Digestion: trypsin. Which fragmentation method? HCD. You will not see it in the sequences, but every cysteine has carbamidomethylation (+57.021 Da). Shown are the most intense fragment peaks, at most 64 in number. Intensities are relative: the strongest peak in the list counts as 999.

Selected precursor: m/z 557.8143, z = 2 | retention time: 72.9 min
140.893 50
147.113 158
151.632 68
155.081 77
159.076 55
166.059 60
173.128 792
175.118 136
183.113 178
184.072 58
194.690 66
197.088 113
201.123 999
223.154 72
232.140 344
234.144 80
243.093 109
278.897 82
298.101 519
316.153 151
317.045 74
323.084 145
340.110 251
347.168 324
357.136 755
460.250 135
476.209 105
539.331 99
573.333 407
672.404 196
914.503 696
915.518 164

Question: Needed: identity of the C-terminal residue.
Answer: It is arginine (R).

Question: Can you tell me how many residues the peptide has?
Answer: The peptide has 11 residues.

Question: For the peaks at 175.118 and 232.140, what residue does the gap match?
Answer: The match is glycine (G): gap 57.022, residue mass 57.021.

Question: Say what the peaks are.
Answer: 175.118 [y1 +R]; 232.140 [y2 +G]; 347.168 [y3 +N[Deamidated]]; 460.250 [y4 +L]; 573.333 [y5 +L]; 672.404 [y6 +V]; 914.503 [y9 +GGQ]; 201.123 [b2 +VT]; 183.113 [b2-H2O]; 173.128 [a2]; 159.076 [int(TG)]

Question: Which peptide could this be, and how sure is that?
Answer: VTGGQVLLN[Deamidated]GR
Probability: 99%
Competing matches: n/a

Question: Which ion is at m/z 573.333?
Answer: The ion observed at m/z 573.333 is y5. It represents the last 5 residues (LLNGR), charge 1+.

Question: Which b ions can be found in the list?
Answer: b2.

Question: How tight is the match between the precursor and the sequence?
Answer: Theoretical m/z = 557.8144, thus error = -0.2 ppm.